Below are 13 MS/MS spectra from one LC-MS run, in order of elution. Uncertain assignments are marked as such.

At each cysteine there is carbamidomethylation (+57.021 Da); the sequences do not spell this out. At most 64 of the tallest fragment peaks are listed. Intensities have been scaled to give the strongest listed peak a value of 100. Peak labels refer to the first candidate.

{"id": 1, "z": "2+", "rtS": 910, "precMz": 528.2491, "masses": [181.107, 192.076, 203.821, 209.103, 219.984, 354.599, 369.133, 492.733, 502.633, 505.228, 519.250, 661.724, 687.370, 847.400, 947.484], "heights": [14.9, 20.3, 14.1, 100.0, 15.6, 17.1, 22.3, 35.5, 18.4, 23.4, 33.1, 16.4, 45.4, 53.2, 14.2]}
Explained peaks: [(687.370, "y_6"), (847.400, "y_7"), (492.733, "y_8++"), (209.103, "b_2"), (369.133, "b_3"), (181.107, "a_2"), (519.250, "precursor-H2O++")]
Putative peptide: AHCPESNLK
Conf.: 0.80

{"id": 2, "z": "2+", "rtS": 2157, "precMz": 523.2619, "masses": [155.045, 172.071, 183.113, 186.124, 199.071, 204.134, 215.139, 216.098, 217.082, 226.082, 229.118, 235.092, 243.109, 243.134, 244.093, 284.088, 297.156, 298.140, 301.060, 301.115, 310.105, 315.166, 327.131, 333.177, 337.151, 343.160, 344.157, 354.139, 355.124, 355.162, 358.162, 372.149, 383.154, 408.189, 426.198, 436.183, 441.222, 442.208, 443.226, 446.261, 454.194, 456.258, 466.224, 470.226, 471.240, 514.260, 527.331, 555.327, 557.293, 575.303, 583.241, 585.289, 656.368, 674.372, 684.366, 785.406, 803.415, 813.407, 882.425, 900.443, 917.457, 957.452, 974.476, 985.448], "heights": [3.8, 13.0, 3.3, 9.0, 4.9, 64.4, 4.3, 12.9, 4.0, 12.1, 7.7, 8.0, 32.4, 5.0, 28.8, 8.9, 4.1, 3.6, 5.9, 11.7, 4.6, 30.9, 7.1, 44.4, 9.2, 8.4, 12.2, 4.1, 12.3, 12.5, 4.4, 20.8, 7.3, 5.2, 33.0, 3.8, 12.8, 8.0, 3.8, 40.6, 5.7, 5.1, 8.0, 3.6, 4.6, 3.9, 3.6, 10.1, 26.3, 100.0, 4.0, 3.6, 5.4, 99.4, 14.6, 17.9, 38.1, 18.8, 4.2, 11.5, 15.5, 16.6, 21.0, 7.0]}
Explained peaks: [(204.134, "y_2"), (333.177, "y_3"), (446.261, "y_4"), (575.303, "y_5"), (674.372, "y_6"), (803.415, "y_7"), (917.457, "y_8"), (974.476, "y_9"), (243.109, "b_3"), (372.149, "b_4"), (186.124, "y_2-H2O"), (315.166, "y_3-H2O"), (557.293, "y_5-H2O"), (656.368, "y_6-H2O"), (785.406, "y_7-H2O"), (957.452, "y_9-NH3"), (226.082, "b_3-NH3"), (354.139, "b_4-H2O"), (355.124, "b_4-NH3"), (454.194, "b_5-NH3"), (583.241, "b_6-NH3"), (344.157, "a_4"), (514.260, "precursor-H2O++"), (172.071, "GN internal"), (215.139, "EI-CO internal"), (216.098, "NE-CO internal"), (229.118, "EV internal"), (243.134, "EI internal"), (244.093, "NE internal"), (301.115, "GNE internal"), (343.160, "NEV internal"), (358.162, "EVE internal")]
Putative peptide: AGNEVEIEGK
Conf.: 0.99
Mass error: +0.5 ppm
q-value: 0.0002
Taxon: Aquifex aeolicus
Specificity: one end was not made by the enzyme

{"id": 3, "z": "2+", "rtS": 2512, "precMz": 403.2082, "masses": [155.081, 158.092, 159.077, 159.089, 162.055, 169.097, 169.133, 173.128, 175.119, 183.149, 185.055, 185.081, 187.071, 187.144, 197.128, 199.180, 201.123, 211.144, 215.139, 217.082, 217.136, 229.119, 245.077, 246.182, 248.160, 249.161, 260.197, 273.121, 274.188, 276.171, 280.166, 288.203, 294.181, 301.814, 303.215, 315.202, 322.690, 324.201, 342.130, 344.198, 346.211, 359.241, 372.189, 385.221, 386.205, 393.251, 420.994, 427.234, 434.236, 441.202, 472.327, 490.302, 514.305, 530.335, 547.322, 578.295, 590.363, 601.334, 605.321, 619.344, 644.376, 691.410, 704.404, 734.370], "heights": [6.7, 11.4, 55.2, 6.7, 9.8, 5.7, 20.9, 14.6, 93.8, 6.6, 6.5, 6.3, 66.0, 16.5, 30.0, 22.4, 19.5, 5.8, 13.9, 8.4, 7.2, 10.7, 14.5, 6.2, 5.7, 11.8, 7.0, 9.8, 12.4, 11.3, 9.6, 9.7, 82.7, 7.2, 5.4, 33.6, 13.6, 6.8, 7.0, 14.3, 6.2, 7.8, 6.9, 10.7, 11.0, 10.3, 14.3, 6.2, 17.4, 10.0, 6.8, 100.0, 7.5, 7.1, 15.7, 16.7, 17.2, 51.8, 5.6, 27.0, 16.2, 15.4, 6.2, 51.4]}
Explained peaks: [(294.181, "y_2"), (393.251, "y_3"), (490.302, "y_4"), (619.344, "y_5"), (734.370, "y_6"), (187.071, "b_2"), (276.171, "y_2-H2O"), (601.334, "y_5-H2O"), (159.077, "a_2"), (342.130, "DEP internal"), (344.198, "PVF internal")]
Putative peptide: ADEPVFK
Conf.: 0.98
Mass error: +0.1 ppm
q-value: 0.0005
Taxon: Aquifex aeolicus
Specificity: one end was not made by the enzyme

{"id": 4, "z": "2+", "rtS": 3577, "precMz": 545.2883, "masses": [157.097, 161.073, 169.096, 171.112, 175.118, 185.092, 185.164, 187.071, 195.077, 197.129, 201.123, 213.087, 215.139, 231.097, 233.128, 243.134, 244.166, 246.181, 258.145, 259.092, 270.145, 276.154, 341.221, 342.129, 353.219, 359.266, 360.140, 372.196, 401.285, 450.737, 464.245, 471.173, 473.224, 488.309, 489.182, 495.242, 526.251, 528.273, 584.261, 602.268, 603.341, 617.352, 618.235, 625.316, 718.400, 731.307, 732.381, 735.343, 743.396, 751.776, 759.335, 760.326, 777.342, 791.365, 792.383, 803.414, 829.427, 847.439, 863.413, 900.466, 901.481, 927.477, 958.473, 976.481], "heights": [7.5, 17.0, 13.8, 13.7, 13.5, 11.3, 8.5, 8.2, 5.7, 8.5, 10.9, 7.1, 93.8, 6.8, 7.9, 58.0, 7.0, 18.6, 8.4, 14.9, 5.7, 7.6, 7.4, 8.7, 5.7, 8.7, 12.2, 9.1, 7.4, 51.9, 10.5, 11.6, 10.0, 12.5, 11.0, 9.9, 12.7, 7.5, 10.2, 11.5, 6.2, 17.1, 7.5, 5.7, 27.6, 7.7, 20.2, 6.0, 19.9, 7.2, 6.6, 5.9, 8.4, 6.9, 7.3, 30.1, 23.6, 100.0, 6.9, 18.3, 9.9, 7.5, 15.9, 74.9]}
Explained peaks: [(246.181, "y_2"), (359.266, "y_3"), (488.309, "y_4"), (617.352, "y_5"), (718.400, "y_6"), (847.439, "y_7"), (976.481, "y_8"), (243.134, "b_2"), (473.224, "b_4"), (602.268, "b_5"), (731.307, "b_6"), (829.427, "y_7-H2O"), (958.473, "y_8-H2O"), (584.261, "b_5-H2O"), (215.139, "a_2"), (213.087, "ET-H2O internal"), (231.097, "ET internal"), (259.092, "EE internal"), (342.129, "EET-H2O internal"), (360.140, "EET internal"), (489.182, "EETE internal")]
Putative peptide: IEETEELVK
Conf.: 0.99
Mass error: +1.8 ppm
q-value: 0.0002
Taxon: Aquifex aeolicus
Specificity: one end was not made by the enzyme

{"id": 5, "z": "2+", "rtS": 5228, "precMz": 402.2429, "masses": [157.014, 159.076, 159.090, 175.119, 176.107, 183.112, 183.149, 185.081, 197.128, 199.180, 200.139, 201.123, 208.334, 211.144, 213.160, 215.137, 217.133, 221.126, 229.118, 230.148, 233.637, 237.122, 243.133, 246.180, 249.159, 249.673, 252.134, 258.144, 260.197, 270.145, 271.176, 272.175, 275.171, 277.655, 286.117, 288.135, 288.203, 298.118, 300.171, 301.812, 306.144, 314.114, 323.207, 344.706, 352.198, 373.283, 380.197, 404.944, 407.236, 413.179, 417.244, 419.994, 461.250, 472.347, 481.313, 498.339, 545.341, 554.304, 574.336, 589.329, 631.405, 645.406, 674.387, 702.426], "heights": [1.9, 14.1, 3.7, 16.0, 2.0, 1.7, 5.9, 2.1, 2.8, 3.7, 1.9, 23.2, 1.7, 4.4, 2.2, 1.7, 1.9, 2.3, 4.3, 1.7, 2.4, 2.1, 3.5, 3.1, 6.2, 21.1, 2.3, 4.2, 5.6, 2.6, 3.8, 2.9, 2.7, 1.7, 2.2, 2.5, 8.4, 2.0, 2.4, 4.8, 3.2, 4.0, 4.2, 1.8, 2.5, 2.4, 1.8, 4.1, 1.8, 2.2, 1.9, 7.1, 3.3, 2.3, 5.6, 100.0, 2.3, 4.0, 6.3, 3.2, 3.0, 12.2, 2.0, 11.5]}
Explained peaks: [(175.119, "y_1"), (288.203, "y_2"), (498.339, "y_4"), (249.673, "y_4++"), (645.406, "y_5"), (323.207, "y_5++"), (702.426, "y_6"), (159.076, "b_2"), (306.144, "b_3"), (271.176, "y_2-NH3"), (481.313, "y_4-NH3"), (288.135, "b_3-H2O"), (183.149, "PI-CO internal"), (211.144, "PI internal")]
Putative peptide: TGFPILR
Conf.: 0.98
Mass error: +1.4 ppm
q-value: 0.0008
Taxon: Aquifex aeolicus
Specificity: one end was not made by the enzyme

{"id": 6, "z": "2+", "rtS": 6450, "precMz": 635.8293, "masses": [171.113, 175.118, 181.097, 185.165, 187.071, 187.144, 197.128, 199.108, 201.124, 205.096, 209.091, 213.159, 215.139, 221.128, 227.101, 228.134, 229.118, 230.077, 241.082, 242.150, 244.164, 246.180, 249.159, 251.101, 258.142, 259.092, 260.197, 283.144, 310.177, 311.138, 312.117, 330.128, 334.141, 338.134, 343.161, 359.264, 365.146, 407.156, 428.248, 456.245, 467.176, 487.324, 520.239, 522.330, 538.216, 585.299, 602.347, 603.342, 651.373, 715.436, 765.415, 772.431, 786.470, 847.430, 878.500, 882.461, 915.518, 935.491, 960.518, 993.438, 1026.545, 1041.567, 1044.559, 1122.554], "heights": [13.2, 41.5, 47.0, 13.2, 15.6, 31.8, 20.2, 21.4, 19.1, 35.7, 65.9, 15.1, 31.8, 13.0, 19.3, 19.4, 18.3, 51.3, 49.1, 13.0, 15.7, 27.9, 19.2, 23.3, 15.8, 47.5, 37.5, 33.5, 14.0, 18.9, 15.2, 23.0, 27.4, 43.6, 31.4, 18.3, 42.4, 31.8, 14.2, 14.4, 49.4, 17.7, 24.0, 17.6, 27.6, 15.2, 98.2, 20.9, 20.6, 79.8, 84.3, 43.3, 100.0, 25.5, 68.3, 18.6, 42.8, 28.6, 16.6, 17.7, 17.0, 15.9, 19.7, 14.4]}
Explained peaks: [(260.197, "y_2"), (487.324, "y_4"), (602.347, "y_5"), (715.436, "y_6"), (786.470, "y_7"), (915.518, "y_8"), (1044.559, "y_9"), (227.101, "b_2"), (1026.545, "y_9-H2O"), (209.091, "b_2-H2O"), (338.134, "b_3-H2O"), (467.176, "b_4-H2O"), (538.216, "b_5-H2O"), (993.438, "b_9-H2O"), (199.108, "a_2"), (312.117, "EEA-H2O internal"), (330.128, "EEA internal"), (343.161, "IDN internal"), (456.245, "IDNI internal")]
Putative peptide: EPEEAIDNILK
Conf.: 0.99
Mass error: -0.9 ppm
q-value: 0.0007
Taxon: Aquifex aeolicus
Specificity: one end was not made by the enzyme

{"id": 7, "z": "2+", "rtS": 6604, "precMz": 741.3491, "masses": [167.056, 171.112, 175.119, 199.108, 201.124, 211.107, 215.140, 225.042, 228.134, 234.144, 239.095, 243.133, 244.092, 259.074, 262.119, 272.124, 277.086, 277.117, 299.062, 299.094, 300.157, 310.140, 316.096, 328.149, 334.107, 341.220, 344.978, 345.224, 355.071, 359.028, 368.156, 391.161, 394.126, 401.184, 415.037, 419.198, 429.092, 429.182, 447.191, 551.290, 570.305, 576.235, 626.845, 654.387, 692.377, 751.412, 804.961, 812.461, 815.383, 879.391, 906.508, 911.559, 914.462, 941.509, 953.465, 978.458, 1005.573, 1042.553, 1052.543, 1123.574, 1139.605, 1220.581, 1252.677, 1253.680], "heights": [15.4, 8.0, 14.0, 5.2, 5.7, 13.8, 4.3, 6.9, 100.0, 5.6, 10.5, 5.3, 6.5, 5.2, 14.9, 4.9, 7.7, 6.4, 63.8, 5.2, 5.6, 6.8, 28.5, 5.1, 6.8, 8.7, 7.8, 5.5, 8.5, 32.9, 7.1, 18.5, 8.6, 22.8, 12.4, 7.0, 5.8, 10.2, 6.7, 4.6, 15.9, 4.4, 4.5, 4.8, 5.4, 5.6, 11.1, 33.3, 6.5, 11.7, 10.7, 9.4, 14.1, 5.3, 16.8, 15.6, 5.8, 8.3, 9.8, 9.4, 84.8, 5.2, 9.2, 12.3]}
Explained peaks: [(175.119, "y_1"), (879.391, "y_7"), (978.458, "y_8"), (1220.581, "y_10"), (262.119, "b_2"), (391.161, "b_3"), (914.462, "y_8-CH4SO")]
Putative peptide: FNEIVDEEIAM[Oxidation]R
Conf.: 0.70

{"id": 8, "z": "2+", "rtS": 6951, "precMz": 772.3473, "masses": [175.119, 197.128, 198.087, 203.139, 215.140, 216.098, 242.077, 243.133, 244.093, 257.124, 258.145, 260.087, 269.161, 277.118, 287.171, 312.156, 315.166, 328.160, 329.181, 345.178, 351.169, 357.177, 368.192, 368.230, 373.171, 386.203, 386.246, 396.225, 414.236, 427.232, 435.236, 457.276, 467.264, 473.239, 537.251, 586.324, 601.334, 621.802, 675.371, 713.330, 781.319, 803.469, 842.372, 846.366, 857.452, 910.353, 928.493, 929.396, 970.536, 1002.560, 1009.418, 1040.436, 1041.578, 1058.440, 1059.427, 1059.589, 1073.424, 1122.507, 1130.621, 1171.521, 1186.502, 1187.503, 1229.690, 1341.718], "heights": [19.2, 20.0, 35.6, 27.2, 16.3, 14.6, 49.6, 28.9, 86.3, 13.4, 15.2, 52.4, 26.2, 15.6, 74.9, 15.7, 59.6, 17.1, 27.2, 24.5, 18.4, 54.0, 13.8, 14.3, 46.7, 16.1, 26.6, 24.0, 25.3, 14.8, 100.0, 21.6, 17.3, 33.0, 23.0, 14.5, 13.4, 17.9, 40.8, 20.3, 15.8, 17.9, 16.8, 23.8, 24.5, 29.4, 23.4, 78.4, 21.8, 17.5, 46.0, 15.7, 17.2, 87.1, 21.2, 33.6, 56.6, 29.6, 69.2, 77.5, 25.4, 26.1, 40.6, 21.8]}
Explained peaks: [(175.119, "y_1"), (435.236, "y_3"), (713.330, "y_5"), (842.372, "y_6"), (929.396, "y_7"), (1058.440, "y_8"), (1171.521, "y_9"), (260.087, "b_3"), (373.171, "b_4"), (1040.436, "y_8-H2O"), (242.077, "b_3-H2O"), (345.178, "a_4"), (258.145, "SGL internal")]
Putative peptide: DSGLLESEYDPYR
Conf.: 0.99
Mass error: -2.4 ppm
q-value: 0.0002
Taxon: Aquifex aeolicus
Specificity: one end was not made by the enzyme

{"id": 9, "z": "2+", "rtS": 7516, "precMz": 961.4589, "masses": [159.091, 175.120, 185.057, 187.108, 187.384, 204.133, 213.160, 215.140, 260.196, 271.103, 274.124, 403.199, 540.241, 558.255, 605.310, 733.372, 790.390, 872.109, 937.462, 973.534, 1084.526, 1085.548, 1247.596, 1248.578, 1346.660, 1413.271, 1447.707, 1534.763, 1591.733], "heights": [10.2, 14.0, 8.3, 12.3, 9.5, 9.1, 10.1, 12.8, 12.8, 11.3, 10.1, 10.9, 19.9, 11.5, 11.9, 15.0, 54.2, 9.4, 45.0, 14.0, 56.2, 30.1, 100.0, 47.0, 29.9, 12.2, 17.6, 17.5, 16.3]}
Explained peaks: [(260.196, "y_2"), (605.310, "y_5"), (733.372, "y_7"), (790.390, "y_8"), (937.462, "y_9"), (1084.526, "y_10"), (1247.596, "y_11"), (1346.660, "y_12"), (1447.707, "y_13"), (1534.763, "y_14"), (187.108, "b_2"), (558.255, "b_7-H2O")]
Putative peptide: VSGSGSTVYFFGGASEELK
Conf.: 0.99
Mass error: -3.8 ppm
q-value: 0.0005
Taxon: Aquifex aeolicus
Specificity: one end was not made by the enzyme

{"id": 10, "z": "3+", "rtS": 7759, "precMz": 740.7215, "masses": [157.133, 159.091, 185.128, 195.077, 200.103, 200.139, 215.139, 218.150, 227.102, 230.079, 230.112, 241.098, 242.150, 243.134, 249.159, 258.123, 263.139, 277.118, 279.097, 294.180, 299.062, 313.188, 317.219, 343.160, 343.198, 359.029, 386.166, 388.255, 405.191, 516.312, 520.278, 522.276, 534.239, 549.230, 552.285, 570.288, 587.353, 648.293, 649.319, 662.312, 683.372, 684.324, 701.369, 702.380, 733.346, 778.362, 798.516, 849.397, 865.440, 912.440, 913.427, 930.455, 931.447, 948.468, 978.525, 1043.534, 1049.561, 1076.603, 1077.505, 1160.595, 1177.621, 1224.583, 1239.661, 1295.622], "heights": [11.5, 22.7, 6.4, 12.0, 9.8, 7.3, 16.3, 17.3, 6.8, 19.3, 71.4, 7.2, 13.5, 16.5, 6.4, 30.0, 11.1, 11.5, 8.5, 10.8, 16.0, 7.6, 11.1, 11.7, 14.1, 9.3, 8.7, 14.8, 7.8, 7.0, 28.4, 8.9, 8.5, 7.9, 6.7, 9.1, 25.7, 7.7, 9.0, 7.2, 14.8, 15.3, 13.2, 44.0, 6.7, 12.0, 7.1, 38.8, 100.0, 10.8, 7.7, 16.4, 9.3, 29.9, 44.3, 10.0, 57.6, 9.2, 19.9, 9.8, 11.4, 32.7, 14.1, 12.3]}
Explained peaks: [(218.150, "y_2"), (317.219, "y_3"), (388.255, "y_4"), (516.312, "y_5"), (587.353, "y_6"), (294.180, "y_6++"), (702.380, "y_7"), (865.440, "y_8"), (978.525, "y_9"), (1049.561, "y_10"), (1177.621, "y_11"), (230.112, "b_2"), (343.198, "b_3"), (930.455, "b_9"), (1043.534, "b_10"), (200.139, "y_2-H2O"), (1160.595, "y_11-NH3"), (570.288, "b_6-H2O"), (683.372, "b_7-H2O"), (912.440, "b_9-H2O"), (913.427, "b_9-NH3"), (157.133, "AI-CO internal"), (185.128, "AI internal"), (200.103, "QA internal"), (215.139, "TI internal"), (230.079, "NN[Deamidated] internal"), (242.150, "QI internal"), (279.097, "YD internal"), (313.188, "LQA internal"), (343.160, "INN[Deamidated] internal"), (386.166, "DAQA internal")]
Putative peptide: TQIGSTINN[Deamidated]LQAIYDAQAVAK
Conf.: 0.50
Lower-ranked matches: TQIGSTIN[Deamidated]NLQAIYDAQAVAK (0.45)
Positional isomers that this scan does not fully resolve.
Taxon: Aquifex aeolicus

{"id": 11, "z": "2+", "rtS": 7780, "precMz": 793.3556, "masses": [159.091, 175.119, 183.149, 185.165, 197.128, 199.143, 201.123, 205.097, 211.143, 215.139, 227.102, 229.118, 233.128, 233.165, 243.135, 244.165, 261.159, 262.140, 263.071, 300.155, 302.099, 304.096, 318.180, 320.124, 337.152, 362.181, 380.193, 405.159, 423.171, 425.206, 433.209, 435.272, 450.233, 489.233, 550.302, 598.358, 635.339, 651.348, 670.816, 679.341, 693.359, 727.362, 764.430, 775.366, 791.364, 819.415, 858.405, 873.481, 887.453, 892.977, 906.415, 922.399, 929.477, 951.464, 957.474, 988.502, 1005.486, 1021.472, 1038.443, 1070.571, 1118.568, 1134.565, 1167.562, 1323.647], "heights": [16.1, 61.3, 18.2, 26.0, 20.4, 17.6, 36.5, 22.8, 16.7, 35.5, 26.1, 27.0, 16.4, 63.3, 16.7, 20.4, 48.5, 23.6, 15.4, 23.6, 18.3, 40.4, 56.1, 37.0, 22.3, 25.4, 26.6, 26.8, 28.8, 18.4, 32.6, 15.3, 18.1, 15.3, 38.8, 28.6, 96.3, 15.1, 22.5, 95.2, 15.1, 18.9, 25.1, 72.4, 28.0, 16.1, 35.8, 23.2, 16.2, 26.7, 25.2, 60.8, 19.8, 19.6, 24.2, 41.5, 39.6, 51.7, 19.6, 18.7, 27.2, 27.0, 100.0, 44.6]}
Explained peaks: [(775.366, "y_7"), (922.399, "y_8"), (1021.472, "y_9"), (1134.565, "y_10"), (304.096, "b_3"), (1038.443, "b_9"), (201.123, "y_2-NH3"), (858.405, "y_8-CH4SO"), (957.474, "y_9-CH4SO")]
Putative peptide: MDGFLVM[Oxidation]PMEEAAK with an M+1 precursor
Conf.: 0.55
Lower-ranked matches: MDGFLVMPM[Oxidation]EEAAK with an M+1 precursor (0.15)
Positional isomers that this scan does not fully resolve.

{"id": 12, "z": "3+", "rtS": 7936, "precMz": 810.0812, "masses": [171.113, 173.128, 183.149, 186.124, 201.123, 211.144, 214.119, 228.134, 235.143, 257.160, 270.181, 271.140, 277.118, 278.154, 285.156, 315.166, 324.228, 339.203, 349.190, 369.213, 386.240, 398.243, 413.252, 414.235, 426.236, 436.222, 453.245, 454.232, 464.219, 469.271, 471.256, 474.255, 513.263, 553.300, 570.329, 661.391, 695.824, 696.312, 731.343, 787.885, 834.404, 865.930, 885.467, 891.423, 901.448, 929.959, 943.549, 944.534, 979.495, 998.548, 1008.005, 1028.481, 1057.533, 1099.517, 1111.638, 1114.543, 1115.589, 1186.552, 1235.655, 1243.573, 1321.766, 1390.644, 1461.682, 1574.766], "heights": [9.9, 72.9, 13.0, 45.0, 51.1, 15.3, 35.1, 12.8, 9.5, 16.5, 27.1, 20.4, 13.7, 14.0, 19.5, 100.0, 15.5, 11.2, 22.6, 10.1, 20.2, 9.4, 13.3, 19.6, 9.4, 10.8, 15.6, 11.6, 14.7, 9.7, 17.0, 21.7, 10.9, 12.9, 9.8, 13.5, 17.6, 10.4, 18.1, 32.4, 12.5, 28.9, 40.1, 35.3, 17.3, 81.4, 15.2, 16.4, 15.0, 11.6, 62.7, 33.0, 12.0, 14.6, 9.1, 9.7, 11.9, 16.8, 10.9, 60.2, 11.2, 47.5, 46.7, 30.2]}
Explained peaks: [(278.154, "y_2"), (349.190, "y_3"), (464.219, "y_4"), (834.404, "y_8"), (891.423, "y_9"), (1028.481, "y_10"), (1099.517, "y_11"), (1186.552, "y_12"), (1243.573, "y_13"), (1390.644, "y_14"), (695.824, "y_14++"), (1461.682, "y_15"), (731.343, "y_15++"), (1574.766, "y_16"), (787.885, "y_16++"), (865.930, "y_18++"), (901.448, "y_19++"), (929.959, "y_20++"), (979.495, "y_21++"), (1008.005, "y_22++"), (1057.533, "y_23++"), (201.123, "b_2"), (315.166, "b_3"), (414.235, "b_4"), (471.256, "b_5"), (570.329, "b_6"), (453.245, "b_5-H2O"), (454.232, "b_5-NH3"), (553.300, "b_6-NH3"), (173.128, "a_2"), (386.240, "a_4"), (186.124, "NV-CO internal"), (214.119, "NV internal"), (228.134, "LN internal"), (270.181, "GVL internal"), (271.140, "NVG internal"), (285.156, "GVGA internal")]
Putative peptide: SLNVGVGAGVLAFGSAHGGALEDAMK
Conf.: 0.99
Mass error: +0.1 ppm
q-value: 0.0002
Taxon: Aquifex aeolicus
Specificity: one end was not made by the enzyme

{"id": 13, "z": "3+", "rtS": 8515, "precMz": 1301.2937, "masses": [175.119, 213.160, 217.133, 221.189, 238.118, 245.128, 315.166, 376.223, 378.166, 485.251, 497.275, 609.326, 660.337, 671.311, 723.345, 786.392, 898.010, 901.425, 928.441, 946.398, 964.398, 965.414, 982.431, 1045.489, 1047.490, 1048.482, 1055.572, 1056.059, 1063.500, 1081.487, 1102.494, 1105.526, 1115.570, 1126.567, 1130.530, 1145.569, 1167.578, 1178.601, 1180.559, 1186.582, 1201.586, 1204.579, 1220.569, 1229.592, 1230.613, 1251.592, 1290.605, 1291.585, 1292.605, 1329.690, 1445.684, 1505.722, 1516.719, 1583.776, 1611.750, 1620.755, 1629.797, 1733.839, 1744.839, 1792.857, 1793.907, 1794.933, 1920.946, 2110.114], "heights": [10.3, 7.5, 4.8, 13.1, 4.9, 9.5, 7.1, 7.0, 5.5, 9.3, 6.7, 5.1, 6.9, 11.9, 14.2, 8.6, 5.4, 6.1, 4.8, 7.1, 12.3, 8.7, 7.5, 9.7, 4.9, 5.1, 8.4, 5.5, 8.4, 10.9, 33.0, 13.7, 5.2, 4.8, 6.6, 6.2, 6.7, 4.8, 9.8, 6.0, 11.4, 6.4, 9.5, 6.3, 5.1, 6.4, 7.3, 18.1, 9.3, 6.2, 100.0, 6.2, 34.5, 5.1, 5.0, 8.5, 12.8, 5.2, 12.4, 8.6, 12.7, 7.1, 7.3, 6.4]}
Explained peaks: [(175.119, "y_1"), (485.251, "y_3"), (671.311, "y_5"), (1045.489, "y_8"), (1102.494, "y_9"), (1201.586, "y_10"), (1445.684, "y_12"), (723.345, "y_12++"), (1516.719, "y_13"), (1629.797, "y_14"), (1792.857, "y_15"), (1920.946, "y_16"), (982.431, "b_9"), (1081.487, "b_10"), (1180.559, "b_11"), (1251.592, "b_12"), (1611.750, "b_16"), (964.398, "b_9-H2O"), (217.133, "PF-CO internal"), (245.128, "PF internal"), (497.275, "PASLQ internal"), (660.337, "PASLQY internal")]
Putative peptide: EGAMEYTTVVVASASDPASLQYLAPFVGCTIGEYFR with an M+2 precursor
Conf.: 0.90
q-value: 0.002
Taxon: Aquifex aeolicus

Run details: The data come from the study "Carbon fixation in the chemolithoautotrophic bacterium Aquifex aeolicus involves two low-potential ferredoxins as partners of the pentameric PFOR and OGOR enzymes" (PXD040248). Organism of origin: Aquifex aeolicus. Cells lysed, total soluble and membrane proteins solubilised in 5% SDS, trypsin digested on S-Trap micro columns; nano-LC C18 (EASY-spray) on Q Exactive Plus, top-10 data-dependent acquisition, Proteome Discoverer/Sequest search. Sample details: strain: VF5; material: cells; medium: SME mineral medium with thiosulfate under H2/CO2; time: late exponential phase; extract: total protein extract (5% SDS), S-Trap digestion. The digestion used trypsin. Fragmentation | HCD.